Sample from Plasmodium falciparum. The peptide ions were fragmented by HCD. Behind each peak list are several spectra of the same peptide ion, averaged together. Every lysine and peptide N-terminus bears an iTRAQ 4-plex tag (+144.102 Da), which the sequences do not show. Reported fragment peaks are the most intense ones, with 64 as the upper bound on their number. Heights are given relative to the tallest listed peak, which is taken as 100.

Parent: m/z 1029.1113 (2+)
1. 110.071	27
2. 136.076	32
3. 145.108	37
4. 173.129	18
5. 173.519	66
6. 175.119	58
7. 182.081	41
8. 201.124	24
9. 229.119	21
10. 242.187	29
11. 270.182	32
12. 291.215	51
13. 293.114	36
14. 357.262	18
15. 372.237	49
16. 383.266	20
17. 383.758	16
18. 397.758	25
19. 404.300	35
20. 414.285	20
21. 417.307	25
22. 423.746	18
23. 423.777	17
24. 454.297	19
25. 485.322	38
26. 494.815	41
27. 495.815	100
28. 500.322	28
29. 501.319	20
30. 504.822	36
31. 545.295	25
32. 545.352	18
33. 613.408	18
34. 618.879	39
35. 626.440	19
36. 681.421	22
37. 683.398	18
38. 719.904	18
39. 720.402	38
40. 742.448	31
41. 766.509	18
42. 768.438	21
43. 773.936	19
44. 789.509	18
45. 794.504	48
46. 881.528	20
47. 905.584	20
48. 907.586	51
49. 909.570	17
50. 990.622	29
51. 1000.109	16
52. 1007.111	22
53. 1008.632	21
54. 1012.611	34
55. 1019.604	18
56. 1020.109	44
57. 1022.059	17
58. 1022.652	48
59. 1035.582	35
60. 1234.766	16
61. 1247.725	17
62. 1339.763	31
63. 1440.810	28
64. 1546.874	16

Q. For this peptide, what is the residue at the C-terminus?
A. R, that is, arginine.

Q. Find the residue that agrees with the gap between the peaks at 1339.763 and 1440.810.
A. They sit 101.047 apart, and that matches threonine (T) (residue mass 101.048).

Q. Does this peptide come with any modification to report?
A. Nope.

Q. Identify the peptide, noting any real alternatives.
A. KTVTAMDIVYSLKR
Conf.: 99%

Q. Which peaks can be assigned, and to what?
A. immonium Y (136.08) | whole tag (145.11) | y1 (175.12) | b1 (417.31) | b5 (789.51) | y6 (909.57) | prec-H2O(2+) (1020.11) | y7 (1022.65) | b7 (1035.58) | b9 (1247.73) | y10 (1339.76) | y11 (1440.81)